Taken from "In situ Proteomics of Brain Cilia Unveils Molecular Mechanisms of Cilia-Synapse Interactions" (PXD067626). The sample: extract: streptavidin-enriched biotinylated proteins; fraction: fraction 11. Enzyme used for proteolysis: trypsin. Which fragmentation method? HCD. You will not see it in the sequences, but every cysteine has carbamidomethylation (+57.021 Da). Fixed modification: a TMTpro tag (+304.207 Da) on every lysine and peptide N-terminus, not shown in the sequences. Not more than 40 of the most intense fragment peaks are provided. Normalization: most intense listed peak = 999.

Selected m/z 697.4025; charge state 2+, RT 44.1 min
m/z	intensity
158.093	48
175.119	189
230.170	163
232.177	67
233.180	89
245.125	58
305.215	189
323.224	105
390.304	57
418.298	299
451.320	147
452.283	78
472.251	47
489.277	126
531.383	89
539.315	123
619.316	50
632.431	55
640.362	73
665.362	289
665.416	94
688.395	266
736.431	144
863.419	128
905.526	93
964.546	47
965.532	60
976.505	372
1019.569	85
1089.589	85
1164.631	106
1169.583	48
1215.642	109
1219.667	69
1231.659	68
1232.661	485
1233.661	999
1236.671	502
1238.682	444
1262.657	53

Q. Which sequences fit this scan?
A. ILTSGENLSR (0.99)

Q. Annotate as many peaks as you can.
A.
175.119 y1
489.277 y4
863.419 y8
976.505 y9
418.298 b1
531.383 b2
632.431 b3
905.526 b6
1019.569 b7
158.093 y1-NH3
245.125 y2-NH3
472.251 y4-NH3
390.304 a1
688.395 parent-H2O++
305.215 tag ion

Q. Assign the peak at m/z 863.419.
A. m/z 863.419 is identified as y8, representing the last 8 residues (TSGENLSR), charge 1+.

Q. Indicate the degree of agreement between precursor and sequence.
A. Calculated m/z 697.4021 implies an error of +0.5 ppm.

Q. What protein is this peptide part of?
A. Glutathione S-transferase LANCL1 (Lancl1, O89112), residues 186 to 195.